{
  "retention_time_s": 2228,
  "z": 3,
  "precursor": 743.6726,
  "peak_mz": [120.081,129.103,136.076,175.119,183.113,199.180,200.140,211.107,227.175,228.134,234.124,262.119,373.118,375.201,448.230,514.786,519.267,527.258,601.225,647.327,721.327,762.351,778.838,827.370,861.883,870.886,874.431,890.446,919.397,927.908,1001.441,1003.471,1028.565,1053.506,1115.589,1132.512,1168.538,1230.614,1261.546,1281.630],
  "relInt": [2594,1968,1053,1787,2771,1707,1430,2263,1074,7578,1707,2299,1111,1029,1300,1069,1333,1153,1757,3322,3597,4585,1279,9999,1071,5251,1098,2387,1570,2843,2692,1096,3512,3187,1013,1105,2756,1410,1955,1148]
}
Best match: LNFNSPDC(+57.02)LDYKDQASWR (confidence 0.99)
Calculated monoisotopic mass: 2227.9957 Da | Precursor mass error: +0.1 ppm | Precursor neutral mass: 2227.996 Da | Residues whose order the peaks leave open: L1-N2, S16-W17
Fragment assignments: imm(F) = 120.081; imm(Y) = 136.076; y1 = 175.119; a2 = 200.140; b2-NH3 = 211.107; b2 = 228.134; int. NF-CO = 234.124; int. NF = 262.119; int. PDC(+57.02) = 373.118; b3 = 375.201; y3 = 448.230; y4 = 519.267; y8 2+ = 527.258; int. PDC(+57.02)LD = 601.225; y5 = 647.327; y11 2+ = 721.327; y6 = 762.351; y12 2+ = 778.838; y13 2+ = 827.370; y14-H2O 2+ = 861.883; y14 2+ = 870.886; y7 = 890.446; y15-NH3 2+ = 919.397; y15 2+ = 927.908; y16 2+ = 1001.441; y8 = 1053.506; y9 = 1168.538; y10 = 1281.630

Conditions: Sample details: run type: standard. Dissociation method: HCD. The sample consists of synthetic peptides.